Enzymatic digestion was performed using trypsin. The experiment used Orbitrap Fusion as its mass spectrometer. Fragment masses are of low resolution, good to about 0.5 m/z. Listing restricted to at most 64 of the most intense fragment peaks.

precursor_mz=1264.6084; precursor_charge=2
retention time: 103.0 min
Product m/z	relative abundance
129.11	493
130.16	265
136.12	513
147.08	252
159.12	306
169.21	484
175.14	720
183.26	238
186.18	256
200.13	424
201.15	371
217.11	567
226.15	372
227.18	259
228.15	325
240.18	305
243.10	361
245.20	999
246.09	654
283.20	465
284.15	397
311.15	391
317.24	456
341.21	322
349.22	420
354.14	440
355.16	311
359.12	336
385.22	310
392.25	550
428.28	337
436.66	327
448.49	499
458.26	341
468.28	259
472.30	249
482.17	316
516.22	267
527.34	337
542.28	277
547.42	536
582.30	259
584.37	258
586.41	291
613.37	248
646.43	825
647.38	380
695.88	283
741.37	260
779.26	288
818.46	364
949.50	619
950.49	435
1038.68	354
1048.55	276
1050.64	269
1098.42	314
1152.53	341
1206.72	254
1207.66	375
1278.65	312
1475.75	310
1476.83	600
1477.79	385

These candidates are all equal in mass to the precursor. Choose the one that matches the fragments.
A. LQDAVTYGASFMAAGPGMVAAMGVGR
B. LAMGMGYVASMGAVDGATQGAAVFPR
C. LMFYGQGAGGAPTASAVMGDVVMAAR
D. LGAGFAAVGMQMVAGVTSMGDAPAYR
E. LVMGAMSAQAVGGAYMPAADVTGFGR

Answer: C

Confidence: 99%
Ion assignments: 136.12 (imm. Y); 175.14 (y1); 217.11 (a2); 228.15 (y2-H2O); 245.20 (b2); 317.24 (y3); 392.25 (b3); 527.34 (a4); 547.42 (y5); 584.37 (a5); 646.43 (y6); 647.38 (y6 iso1); 779.26 (b7-H2O); 818.46 (y8); 949.50 (y9); 950.49 (y9 iso1); 1048.55 (y10); 1206.72 (y12); 1475.75 (y15)